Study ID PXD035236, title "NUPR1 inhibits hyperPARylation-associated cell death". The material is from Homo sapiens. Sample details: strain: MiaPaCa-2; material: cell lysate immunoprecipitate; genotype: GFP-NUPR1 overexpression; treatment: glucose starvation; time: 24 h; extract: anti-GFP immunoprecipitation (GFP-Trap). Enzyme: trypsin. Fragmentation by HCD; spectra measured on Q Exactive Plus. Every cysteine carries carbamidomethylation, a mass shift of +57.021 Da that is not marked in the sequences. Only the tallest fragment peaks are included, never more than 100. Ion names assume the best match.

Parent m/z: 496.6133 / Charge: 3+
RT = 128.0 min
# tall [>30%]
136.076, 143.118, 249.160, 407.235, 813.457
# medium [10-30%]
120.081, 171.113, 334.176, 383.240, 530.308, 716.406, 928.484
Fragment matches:
| m/z | ion |
|---|---|
| 120.081 | Imm-F |
| 136.076 | Imm-Y |
| 143.118 | int. GL-CO |
| 171.113 | int. GL |
| 249.160 | a2 |
| 334.176 | b3 |
| 383.240 | y3 |
| 407.235 | y7 2+ |
| 530.308 | y4 |
| 716.406 | y6 |
| 813.457 | y7 |
| 928.484 | y8 |
Proposed sequence: LYGLLDPSVFHVK
Match confidence: very strong
Molecular formula: C72H110N16O18
Bond coverage: 6 of 12
Species: Homo sapiens
Neutral mass: 1486.818 Da
Order not fixed by the main ion series: L1-G3, S8-V9, H11-K13